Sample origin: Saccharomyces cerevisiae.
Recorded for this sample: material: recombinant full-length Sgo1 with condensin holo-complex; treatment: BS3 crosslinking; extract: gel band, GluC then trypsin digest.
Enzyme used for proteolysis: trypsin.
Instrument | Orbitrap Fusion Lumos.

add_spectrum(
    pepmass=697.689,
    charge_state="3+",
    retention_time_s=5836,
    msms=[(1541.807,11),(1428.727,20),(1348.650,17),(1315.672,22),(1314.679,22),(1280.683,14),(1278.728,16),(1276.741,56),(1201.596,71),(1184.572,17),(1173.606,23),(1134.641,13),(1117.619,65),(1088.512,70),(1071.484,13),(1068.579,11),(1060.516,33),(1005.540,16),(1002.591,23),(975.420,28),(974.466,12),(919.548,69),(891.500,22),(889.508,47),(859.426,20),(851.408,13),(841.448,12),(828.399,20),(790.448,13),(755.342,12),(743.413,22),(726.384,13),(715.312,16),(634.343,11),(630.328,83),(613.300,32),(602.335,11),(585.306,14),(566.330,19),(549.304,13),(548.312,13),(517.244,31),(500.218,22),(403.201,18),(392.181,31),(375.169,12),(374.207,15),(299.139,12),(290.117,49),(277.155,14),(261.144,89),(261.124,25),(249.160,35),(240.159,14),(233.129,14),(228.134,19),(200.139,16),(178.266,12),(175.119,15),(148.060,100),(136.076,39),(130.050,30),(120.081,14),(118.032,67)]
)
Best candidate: AAM[Oxidation]LNLINDNNTRPYILE (0.99)
Modifications: oxidation on M3
Formula: C90H147N25O30S
Explained intensity: 39%
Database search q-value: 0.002
Protein: Condensin complex subunit 3 (YCG1, Q06680)
Location: 225-242
Species: Saccharomyces cerevisiae
Measured neutral mass: 2090.045 Da
Cleavage: one end was not made by the enzyme
Fragment matches: y1 (148.06), y2 (261.14), y5 (634.34), y6 (790.45), y7 (891.50), y8 (1005.54), y11 (1348.65), b3 (290.12), b4 (403.20), b5 (517.24), b6 (630.33), b7 (743.41), b15^2 (859.43), y1-H2O (130.05), b5-NH3 (500.22), b6-CH4SO (566.33), b6-NH3 (613.30), b7-NH3 (726.38), a6 (602.34), int PYI (374.21), int M[Oxidation]LN (375.17), immonium Y (136.08)